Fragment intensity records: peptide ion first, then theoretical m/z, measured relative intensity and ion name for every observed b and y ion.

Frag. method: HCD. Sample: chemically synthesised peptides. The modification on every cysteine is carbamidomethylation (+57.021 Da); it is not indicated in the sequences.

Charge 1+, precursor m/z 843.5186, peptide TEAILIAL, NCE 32
203.139   6 y2 / 231.098   24 b2
302.135   100 b3 / 316.223   3 y3
415.219   100 b4 / 429.307   2 y4
528.303   52 b5 / 641.387   8 b6
712.424   2 b7

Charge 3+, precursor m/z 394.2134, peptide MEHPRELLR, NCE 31
175.119   33 y1 / 261.090   3 b2
288.203   3 y2 / 343.719   4 y5^2+
392.245   100 y6^2+ / 398.149   3 b3
401.287   5 y3 / 460.775   79 y7^2+
525.296   68 y8^2+ / 530.330   7 y4
783.484   3 y6

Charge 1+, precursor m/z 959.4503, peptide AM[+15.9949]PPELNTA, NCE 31
219.080   5 b2 / 644.325   7 y6
655.312   2 b6 / 741.378   100 y7

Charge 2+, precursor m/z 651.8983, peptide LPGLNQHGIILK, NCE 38
147.113   100 y1 / 211.144   33 b2
260.197   69 y2 / 268.166   35 b3
373.281   17 y3 / 380.709   11 b7^2+
409.219   100 b8^2+ / 461.777   8 y8^2+
465.761   44 b9^2+ / 486.365   4 y4
518.319   7 y9^2+ / 543.386   24 y5
546.830   9 y10^2+ / 595.356   51 y11^2+
623.351   6 b6 / 680.445   26 y6
760.410   6 b7 / 817.432   55 b8
922.547   18 y8 / 930.516   42 b9
1043.600   17 b10 / 1092.652   24 y10
1189.705   7 y11